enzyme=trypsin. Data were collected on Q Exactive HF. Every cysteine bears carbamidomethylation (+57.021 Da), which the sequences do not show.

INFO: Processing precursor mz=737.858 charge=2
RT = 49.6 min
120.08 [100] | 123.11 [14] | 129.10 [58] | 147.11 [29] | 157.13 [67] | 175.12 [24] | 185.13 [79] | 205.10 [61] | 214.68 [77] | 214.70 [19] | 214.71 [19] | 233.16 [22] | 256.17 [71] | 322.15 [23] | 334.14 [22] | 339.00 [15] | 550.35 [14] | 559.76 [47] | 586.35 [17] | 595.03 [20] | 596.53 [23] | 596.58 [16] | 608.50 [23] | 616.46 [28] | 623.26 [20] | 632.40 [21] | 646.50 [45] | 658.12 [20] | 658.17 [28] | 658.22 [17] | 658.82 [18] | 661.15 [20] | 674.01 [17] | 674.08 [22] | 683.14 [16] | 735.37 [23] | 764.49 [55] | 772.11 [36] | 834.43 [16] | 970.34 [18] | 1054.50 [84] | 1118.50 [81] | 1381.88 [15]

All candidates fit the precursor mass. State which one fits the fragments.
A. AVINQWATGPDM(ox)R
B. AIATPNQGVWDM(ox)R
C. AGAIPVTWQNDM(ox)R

B, AIATPNQGVWDM(ox)R. Number of matched b and y ions: 2 for A, 7 for B and 2 for C.

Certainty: 0.99
Peaks accounted for: 157.13 is a2 | 175.12 is y1 | 185.13 is b2 | 256.17 is b3 | 322.15 is y2 | 559.76 is y9(2+) | 623.26 is y4 | 1054.50 is y9-CH4SO | 1118.50 is y9